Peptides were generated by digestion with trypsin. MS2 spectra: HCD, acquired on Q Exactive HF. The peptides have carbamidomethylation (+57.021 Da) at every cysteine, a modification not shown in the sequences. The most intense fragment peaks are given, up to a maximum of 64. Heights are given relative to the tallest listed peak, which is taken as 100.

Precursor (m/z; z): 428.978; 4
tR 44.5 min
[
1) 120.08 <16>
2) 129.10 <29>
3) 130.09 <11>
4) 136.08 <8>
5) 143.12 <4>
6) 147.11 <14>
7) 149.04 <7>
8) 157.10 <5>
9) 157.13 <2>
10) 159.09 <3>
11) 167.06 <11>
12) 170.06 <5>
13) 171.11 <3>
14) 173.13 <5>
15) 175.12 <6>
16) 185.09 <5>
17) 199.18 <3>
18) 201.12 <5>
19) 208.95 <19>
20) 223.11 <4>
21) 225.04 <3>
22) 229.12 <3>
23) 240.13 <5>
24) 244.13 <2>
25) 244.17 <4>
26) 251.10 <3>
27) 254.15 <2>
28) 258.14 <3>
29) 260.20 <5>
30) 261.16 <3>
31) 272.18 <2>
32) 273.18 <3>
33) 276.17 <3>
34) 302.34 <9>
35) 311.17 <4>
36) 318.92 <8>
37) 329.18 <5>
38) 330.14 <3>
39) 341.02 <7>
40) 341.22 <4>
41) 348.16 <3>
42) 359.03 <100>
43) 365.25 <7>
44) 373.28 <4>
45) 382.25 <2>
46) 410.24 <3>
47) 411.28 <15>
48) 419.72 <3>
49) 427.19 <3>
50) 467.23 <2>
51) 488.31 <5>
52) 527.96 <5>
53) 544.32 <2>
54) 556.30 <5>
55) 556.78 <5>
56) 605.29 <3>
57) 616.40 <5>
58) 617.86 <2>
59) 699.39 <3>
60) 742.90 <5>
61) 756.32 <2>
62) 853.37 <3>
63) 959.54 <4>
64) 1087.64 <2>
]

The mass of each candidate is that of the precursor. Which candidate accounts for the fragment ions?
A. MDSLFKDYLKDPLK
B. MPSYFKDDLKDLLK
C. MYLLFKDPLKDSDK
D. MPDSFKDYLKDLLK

Candidate B: MPSYFKDDLKDLLK. Matched b and y ions per candidate: 3 for A, 13 for B, 2 for C and 8 for D.

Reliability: confident
Matched peaks: immonium F at 120.08 | y1-18 at 129.10 | y1-17 at 130.09 | immonium Y at 136.08 | y1 at 147.11 | y2 at 260.20 | internal-PSY-18 at 330.14 | internal-PSY at 348.16 | y6^2 at 365.25 | y3 at 373.28 | y4 at 488.31 | y13^3 at 527.96 | y9^2 at 544.32 | y5 at 616.40 | y10^2 at 617.86 | y11^2 at 699.39 | y12^2 at 742.90 | y8 at 959.54 | y9 at 1087.64